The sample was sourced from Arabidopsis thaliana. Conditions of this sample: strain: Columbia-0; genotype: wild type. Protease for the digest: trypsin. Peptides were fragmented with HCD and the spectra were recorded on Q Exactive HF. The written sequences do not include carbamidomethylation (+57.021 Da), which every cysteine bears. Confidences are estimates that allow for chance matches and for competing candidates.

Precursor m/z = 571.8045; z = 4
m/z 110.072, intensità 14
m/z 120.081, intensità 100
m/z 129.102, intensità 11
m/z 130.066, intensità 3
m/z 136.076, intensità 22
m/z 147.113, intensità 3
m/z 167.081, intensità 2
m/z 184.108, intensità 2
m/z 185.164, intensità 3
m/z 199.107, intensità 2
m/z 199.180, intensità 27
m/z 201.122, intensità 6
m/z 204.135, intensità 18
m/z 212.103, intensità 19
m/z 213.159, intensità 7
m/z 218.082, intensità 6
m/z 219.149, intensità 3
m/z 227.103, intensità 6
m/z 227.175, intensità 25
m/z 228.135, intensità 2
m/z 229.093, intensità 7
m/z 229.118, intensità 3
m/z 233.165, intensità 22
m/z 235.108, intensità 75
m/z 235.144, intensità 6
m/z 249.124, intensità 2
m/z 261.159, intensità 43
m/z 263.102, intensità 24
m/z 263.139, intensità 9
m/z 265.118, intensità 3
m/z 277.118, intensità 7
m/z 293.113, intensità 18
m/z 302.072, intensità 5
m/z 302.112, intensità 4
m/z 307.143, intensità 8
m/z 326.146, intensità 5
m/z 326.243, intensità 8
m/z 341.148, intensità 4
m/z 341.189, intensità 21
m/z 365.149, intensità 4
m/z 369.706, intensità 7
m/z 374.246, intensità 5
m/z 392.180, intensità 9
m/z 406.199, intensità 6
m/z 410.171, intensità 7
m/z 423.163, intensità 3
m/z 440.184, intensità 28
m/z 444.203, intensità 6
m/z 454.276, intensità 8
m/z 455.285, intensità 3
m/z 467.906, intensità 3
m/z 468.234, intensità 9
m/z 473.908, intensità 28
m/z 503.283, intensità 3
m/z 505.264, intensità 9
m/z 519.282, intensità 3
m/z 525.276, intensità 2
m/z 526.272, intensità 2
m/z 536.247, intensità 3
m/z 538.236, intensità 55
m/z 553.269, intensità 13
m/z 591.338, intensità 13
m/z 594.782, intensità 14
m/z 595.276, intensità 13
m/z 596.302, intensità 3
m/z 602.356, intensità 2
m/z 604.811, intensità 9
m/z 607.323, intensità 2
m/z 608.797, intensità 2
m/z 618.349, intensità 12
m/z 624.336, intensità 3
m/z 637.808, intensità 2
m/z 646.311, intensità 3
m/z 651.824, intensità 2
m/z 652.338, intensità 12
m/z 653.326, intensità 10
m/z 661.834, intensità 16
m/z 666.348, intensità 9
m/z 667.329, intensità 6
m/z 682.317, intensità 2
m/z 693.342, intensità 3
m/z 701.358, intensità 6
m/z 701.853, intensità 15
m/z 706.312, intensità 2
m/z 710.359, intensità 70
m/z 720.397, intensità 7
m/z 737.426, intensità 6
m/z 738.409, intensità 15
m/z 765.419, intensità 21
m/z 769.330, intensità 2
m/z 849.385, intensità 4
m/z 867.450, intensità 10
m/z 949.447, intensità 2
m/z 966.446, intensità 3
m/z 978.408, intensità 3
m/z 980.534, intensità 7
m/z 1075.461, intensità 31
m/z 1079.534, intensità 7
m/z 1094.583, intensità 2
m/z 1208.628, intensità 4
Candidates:
- LLVYEFVPNNNLEFHLHGK selected as M+1 90%
PTMs: none | Monoisotopic mass: 2282.1848 Da | Explained intensity: 59% | Backbone bonds with an ion: 16 of 18
Fragment ions:
110.072: Imm-H
120.081: Imm-F
129.102: y1-H2O
136.076: Imm-Y
147.113: y1
184.108: int(PN-CO)
185.164: int(LV-CO)
199.180: a2
204.135: y2
212.103: int(PN)
213.159: int(LV)
227.175: b2
228.135: int(NL)
229.093: int(NN)
235.144: int(VY-CO)
249.124: int(EF-CO)
263.139: int(VY)
265.118: int(YE-CO)
277.118: int(EF)
293.113: int(YE)
326.146: int(PNN)
326.243: b3
341.189: y3
369.706: y6++
392.180: int(VYE)
440.184: int(YEF)
454.276: y4
473.908: y12+++
505.264: int(LVYE)
553.269: int(PNNNL)
591.338: y5
596.302: y10-NH3++
604.811: y10++
618.349: b5
653.326: y16+++
661.834: y11++
682.317: int(PNNNLE)
701.358: y12-H2O++
701.853: y12-NH3++
710.359: y12++
737.426: a6
738.409: y6
765.419: b6
867.450: y7
980.534: y8
1094.583: y9
1208.628: y10